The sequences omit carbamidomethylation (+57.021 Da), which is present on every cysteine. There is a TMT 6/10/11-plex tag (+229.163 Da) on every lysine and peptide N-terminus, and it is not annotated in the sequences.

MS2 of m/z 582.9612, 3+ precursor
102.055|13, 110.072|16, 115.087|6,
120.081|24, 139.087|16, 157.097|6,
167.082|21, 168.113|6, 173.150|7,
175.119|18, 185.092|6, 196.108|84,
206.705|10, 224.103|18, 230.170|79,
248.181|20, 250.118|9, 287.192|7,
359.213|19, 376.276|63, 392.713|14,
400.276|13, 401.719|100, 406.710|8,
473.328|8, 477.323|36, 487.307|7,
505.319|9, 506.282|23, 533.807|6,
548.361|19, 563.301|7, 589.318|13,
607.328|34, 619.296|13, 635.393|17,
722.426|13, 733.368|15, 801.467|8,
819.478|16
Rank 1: EFTGS[+79.9663]PPSSATK [very strong]
Molecular formula: C68[13C]8H122N15[15N]2O27P; Calculated mass: 1745.8643 Da; Mass error: -1.4 ppm; Explained intensity: 52%; Cleavages seen: 9 of 11
Annotation:
102.055|13 (E immonium), 110.072|16 (?), 115.087|6 (?),
120.081|24 (F immonium), 139.087|16 (?), 157.097|6 (int. PS-28),
167.082|21 (int. PS-18), 168.113|6 (?), 173.150|7 (?),
175.119|18 (?), 185.092|6 (int. PS), 196.108|84 (?),
206.705|10 (?), 224.103|18 (?), 230.170|79 (cleaved tag),
248.181|20 (?), 250.118|9 (?), 287.192|7 (?),
359.213|19 (b1), 376.276|63 (y1), 392.713|14 (?),
400.276|13 (?), 401.719|100 (?), 406.710|8 (?),
473.328|8 (?), 477.323|36 (y2), 487.307|7 (?),
505.319|9 (?), 506.282|23 (b2), 533.807|6 (?),
548.361|19 (y3), 563.301|7 (?), 589.318|13 (b3-18),
607.328|34 (b3), 619.296|13 (?), 635.393|17 (y4),
722.426|13 (y5), 733.368|15 (b5-98), 801.467|8 (y6-18),
819.478|16 (y6)

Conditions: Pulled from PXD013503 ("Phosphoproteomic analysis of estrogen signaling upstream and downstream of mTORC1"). Material from Homo sapiens was analysed. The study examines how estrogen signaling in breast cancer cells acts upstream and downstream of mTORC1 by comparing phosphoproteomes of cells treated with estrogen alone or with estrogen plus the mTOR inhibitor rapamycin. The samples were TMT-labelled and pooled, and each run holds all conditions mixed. Sample details: strain: MCF-7; material: cells; mixed conditions: estrogen; estrogen plus rapamycin. Instrument | Q Exactive.